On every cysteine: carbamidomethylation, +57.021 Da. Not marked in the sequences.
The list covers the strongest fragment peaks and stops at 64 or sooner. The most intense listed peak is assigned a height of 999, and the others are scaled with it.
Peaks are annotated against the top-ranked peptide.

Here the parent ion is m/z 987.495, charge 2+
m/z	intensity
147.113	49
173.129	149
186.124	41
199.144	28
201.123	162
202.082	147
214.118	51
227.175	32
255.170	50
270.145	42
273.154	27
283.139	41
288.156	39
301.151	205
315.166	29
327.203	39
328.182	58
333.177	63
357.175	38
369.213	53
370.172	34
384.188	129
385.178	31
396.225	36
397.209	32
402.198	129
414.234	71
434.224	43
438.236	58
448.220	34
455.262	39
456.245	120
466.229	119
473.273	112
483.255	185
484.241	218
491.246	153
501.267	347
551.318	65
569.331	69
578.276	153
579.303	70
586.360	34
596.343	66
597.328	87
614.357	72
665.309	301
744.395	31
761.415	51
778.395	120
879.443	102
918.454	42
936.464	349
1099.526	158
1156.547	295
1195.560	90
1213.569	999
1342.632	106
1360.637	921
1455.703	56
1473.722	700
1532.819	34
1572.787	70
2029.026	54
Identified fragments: {"y(1)": 147.113, "y(3)": 333.177, "y(4)": 434.224, "y(5)": 491.246, "y(6)": 578.276, "y(7)": 665.309, "y(8)": 778.395, "y(9)": 879.443, "y(10)": 936.464, "y(11)": 1099.526, "y(12)": 1156.547, "y(13)": 1213.569, "y(14)": 1360.637, "y(15)": 1473.722, "y(16)": 1572.787, "b(2)": 201.123, "b(3)": 288.156, "b(4)": 402.198, "b(5)": 501.267, "b(6)": 614.357, "b(7)": 761.415, "y(3)-H2O": 315.166, "y(10)-H2O": 918.454, "y(13)-H2O": 1195.560, "y(14)-H2O": 1342.632, "y(15)-H2O": 1455.703, "b(3)-H2O": 270.145, "b(4)-H2O": 384.188, "b(5)-H2O": 483.255, "b(5)-NH3": 484.241, "b(6)-H2O": 596.343, "b(6)-NH3": 597.328, "b(7)-NH3": 744.395, "a(2)": 173.129, "a(5)": 473.273, "internal-NV-CO": 186.124, "internal-SN": 202.082, "internal-NV": 214.118, "internal-SNV-H2O": 283.139, "internal-SNV": 301.151, "internal-NVL": 327.203, "internal-LSNV": 414.234}
Top hit: SLSNVLFGGYGTLSSGTGEK (firm)
Modifications: none
Molecular formula: C86H136N22O31
Calculated monoisotopic mass: 1972.9742 Da
Bond coverage: 17 of 19
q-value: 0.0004

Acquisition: Source species: Nematostella vectensis. Protein digestion was performed with trypsin. Tandem mass spectra were obtained on Q Exactive. Fragment m/z values are singly charged equivalents where a charge could be assigned, and as recorded otherwise.